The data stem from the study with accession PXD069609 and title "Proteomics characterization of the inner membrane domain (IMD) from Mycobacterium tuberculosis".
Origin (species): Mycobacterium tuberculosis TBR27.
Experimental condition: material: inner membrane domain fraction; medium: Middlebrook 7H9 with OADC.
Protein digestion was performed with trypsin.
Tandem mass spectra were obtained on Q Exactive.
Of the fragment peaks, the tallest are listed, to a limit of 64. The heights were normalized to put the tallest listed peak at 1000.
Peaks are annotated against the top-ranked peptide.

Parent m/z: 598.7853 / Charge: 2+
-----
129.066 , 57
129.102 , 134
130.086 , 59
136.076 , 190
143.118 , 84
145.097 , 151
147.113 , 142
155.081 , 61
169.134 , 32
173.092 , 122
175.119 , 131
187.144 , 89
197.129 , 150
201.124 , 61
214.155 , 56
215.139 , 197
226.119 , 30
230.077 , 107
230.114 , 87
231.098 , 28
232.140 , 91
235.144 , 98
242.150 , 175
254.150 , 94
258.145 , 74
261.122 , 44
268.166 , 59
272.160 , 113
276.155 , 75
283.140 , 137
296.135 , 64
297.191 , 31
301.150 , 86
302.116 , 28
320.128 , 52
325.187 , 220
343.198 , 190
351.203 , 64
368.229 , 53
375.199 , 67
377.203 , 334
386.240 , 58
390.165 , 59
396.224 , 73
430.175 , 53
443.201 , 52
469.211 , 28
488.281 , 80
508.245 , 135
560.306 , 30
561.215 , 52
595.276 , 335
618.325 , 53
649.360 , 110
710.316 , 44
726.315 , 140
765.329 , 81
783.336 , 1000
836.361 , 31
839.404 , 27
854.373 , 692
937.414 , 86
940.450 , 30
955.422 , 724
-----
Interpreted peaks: 129.066 = b2; 129.102 = y1-18; 130.086 = y1-17; 145.097 = TA-28 internal; 147.113 = y1; 155.081 = TA-18 internal; 173.092 = TA internal; 187.144 = IT-28 internal; 197.129 = IT-18 internal; 214.155 = a3; 215.139 = IT internal; 230.114 = TAG internal; 231.098 = TE internal; 242.150 = b3; 254.150 = GIT-18 internal; 258.145 = y2-18; 272.160 = GIT internal; 276.155 = y2; 302.116 = SMT-18 internal; 320.128 = SMT internal; 325.187 = b4-18; 343.198 = b4; 377.203 = y3; 396.224 = b5-18; 469.211 = y9-18^2; 508.245 = y4; 595.276 = y5; 726.315 = y6; 765.329 = y7-18; 783.336 = y7; 836.361 = y8-18; 854.373 = y8; 937.414 = y9-18; 955.422 = y9
Top hit: AGITAGMSMTEK
Conf.: 0.99
Close rivals: none close
Mods: none | Chemical formula: C48H85N13O18S2 | Theoretical neutral mass: 1195.5577 Da | Error: -1.4 ppm | Matched intensity: 74% | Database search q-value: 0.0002 | Source protein: Acyl-CoA dehydrogenase (fadE8, A0A655AFW7) | Residues: 171-182 | Observed mass: 1195.556 Da | Order not fixed by the main ion series: A1-G2